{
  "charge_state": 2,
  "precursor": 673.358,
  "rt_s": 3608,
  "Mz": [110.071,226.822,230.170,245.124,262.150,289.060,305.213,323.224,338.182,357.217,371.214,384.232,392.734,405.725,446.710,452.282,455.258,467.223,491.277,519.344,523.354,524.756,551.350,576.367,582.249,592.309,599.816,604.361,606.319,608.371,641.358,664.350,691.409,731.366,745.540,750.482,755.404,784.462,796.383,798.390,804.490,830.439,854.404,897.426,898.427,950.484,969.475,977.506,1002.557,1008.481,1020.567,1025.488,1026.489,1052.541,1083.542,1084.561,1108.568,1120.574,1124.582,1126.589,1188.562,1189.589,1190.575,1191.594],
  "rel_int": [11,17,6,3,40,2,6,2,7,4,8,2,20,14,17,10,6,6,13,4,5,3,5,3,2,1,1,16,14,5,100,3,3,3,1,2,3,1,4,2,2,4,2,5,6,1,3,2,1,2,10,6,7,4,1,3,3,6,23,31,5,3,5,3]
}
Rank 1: (tmtpro)-FVGM(ox)LTDSR (strong)
Modifications: a TMTpro tag on the N-terminus and oxidation on M4
Calculated monoisotopic mass: 1344.7032 Da
Intensity explained: 40%
Precursor neutral mass: 1344.701 Da
Assignments: 245.124: y2-NH3; 262.150: y2; 305.213: tag ion; 452.282: b1; 523.354: a2; 551.350: b2; 608.371: b3; 641.358: precursor-CH4SO++; 664.350: precursor-H2O++; 691.409: b4-CH4SO; 731.366: y7-CH4SO; 755.404: b4; 804.490: b5-CH4SO; 830.439: y8-CH4SO; 1020.567: b7-CH4SO; 1084.561: b7

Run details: Digestion of the proteins employed trypsin. Measurements were performed with Orbitrap Fusion Lumos as the instrument.